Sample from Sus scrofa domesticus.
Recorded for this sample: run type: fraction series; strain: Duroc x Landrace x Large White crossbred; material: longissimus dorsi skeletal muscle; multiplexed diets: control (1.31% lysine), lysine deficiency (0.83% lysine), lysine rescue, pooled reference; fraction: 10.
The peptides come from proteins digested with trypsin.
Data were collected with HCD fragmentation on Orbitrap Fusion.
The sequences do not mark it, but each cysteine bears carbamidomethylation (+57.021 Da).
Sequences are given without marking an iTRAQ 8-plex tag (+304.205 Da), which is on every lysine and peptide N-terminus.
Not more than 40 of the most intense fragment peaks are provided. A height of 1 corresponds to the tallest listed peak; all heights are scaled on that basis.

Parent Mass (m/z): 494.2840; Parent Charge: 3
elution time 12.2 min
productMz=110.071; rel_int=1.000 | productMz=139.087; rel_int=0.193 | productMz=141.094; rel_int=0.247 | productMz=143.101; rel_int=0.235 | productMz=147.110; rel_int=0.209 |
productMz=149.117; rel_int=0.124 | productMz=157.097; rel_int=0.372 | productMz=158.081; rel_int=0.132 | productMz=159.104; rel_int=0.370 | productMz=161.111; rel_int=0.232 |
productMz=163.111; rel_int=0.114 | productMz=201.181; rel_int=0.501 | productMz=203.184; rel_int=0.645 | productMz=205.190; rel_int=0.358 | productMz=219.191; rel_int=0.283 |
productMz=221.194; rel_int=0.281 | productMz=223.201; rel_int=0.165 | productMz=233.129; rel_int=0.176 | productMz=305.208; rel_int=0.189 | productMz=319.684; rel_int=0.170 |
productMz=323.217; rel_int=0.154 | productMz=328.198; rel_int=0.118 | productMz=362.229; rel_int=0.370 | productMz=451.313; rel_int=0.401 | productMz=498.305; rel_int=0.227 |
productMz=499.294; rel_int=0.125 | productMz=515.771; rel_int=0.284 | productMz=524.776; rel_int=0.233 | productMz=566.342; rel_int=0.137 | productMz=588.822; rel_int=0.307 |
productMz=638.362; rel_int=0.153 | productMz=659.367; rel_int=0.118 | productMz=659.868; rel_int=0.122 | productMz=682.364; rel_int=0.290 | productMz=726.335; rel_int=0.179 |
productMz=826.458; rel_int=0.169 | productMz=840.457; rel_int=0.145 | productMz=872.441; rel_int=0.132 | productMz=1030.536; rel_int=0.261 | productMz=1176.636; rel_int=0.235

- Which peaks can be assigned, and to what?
  451.31 (y1 +K), 566.34 (y2 +D), 826.46 (y4 +PY), 362.23 (b1 +G), 499.29 (b2 +H), 328.20 (b3++ +R), 1030.54 (b6 +PYD), 515.77 (b6++), 638.36 (b3-NH3), 319.68 (b3-NH3++), 110.07 (imm. H)

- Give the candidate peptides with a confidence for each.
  {"GHRPYDK": "almost certain"}

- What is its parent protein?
  Fibrinogen beta chain (A0A8D0Z5X4), residues 49 to 55; the same sequence is also encoded elsewhere (other genes: 8).

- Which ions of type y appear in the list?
  y1, y2 and y4.